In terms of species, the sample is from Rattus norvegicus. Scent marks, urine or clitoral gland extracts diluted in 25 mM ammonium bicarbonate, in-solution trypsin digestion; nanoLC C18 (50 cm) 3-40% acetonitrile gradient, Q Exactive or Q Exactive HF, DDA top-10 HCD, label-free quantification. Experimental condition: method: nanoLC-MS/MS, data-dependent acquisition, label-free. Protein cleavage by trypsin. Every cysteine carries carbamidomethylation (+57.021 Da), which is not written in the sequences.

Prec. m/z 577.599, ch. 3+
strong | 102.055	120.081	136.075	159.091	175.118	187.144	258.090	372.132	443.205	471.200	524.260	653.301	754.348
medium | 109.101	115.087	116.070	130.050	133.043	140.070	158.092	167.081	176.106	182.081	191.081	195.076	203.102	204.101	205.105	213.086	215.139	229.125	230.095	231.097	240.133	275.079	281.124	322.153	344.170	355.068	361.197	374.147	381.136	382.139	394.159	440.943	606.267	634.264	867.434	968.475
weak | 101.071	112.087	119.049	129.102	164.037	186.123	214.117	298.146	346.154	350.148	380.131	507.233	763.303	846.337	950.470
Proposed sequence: PCNVYETLTEYWR, probability 99%
Formula: C78H111N19O24S
Calculated mass: 1729.7770 Da
Intensity explained: 78%
Cleavages seen: 11 of 12
Neutral mass: 1729.775 Da
Cleavage: one end was not made by the enzyme
Order taken from the database: P1-C2
Fragment matches:
175.118 y1
361.197 y2
524.260 y3
653.301 y4
754.348 y5
867.434 y6
968.475 y7
258.090 b2
372.132 b3
471.200 b4
634.264 b5
763.303 b6
158.092 y1-17
344.170 y2-17
507.233 y3-17
950.470 y7-18
846.337 b7-18
230.095 a2
443.205 a4
606.267 a5
186.123 internal NV-28
187.144 internal TL-28
203.102 internal ET-28
213.086 internal ET-18
214.117 internal NV
215.139 internal TL
231.097 internal ET
275.079 internal CN
322.153 internal YW-28
350.148 internal YW
374.147 internal CNV
394.159 internal YET
102.055 immonium E
112.087 immonium R-17
133.043 immonium C(cam)
136.075 immonium Y
159.091 immonium W